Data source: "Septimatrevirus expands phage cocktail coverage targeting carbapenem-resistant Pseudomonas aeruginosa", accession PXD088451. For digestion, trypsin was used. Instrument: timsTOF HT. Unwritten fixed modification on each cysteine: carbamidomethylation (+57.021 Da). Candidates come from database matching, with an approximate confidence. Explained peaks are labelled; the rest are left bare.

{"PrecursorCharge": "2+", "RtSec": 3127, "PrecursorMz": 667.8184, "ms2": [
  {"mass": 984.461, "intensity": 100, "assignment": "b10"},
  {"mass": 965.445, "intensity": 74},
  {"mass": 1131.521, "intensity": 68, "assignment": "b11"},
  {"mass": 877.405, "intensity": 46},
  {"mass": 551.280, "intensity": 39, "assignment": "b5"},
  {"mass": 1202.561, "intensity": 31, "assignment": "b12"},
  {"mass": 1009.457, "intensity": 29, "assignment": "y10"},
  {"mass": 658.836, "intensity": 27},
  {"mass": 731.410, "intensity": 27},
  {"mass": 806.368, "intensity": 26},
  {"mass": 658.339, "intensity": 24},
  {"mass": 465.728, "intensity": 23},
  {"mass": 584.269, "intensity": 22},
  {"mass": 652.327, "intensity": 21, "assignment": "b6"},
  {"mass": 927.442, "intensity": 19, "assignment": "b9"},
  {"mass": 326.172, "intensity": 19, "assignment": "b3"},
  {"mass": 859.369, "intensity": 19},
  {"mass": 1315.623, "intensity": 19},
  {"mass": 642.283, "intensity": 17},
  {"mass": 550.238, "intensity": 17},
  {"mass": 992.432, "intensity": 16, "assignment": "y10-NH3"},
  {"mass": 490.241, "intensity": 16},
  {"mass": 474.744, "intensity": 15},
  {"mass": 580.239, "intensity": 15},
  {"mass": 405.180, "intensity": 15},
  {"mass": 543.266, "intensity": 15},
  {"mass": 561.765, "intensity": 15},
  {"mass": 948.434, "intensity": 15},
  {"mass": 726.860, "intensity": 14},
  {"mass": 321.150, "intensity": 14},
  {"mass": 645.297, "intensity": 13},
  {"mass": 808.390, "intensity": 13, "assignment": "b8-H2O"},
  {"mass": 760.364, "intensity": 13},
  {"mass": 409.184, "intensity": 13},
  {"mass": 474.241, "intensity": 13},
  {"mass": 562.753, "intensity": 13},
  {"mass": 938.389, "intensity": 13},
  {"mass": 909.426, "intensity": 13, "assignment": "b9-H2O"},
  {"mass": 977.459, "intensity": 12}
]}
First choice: DPIPQTSSTGFAN (0.99)
PTMs: none; Formula: C57H87N15O22; Monoisotopic mass: 1333.6150 Da; Intensity explained: 39%; Bond coverage: 7 of 12; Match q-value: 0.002; Source protein: Tail fiber protein (A0A6M4B7C7); Residues: 41-53; Observed mass: 1333.622 Da; Specificity: one end was not made by the enzyme